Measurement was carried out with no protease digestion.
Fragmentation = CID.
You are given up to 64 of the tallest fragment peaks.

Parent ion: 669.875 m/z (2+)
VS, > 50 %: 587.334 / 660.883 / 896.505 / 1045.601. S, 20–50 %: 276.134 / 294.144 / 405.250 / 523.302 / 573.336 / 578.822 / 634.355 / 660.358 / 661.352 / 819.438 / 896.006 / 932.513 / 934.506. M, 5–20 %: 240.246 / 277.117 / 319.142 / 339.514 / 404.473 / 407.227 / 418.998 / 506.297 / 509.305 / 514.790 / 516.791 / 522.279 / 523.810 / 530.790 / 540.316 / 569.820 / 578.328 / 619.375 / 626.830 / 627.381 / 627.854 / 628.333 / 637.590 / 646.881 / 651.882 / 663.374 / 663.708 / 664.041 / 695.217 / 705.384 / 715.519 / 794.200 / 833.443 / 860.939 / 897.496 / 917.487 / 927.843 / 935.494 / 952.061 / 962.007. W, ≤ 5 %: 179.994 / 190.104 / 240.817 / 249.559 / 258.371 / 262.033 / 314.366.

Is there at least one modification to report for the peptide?
None.

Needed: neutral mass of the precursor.
The value is 1337.735 Da, the product of (m/z − 1.00728) and 2.

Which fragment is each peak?
276.134 [y2-18], 277.117 [y2-17], 294.144 [y2], 405.250 [b3], 407.227 [y3], 506.297 [b4], 514.790 [b9-17^2+], 523.302 [b9^2+], 578.328 [b10-18^2+], 578.822 [b10-17^2+], 587.334 [b10^2+], 634.355 [b5], 661.352 [precursor-17^2+], 705.384 [y6], 819.438 [b7], 833.443 [y7], 917.487 [y8-17], 932.513 [b8], 934.506 [y8], 1045.601 [b9]

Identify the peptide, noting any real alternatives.
KYITQGQLLQF [0.90]

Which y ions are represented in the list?
y2, y3, y6, y7 and y8.

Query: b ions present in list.
b3, b4, b5, b7, b8, b9 and b10.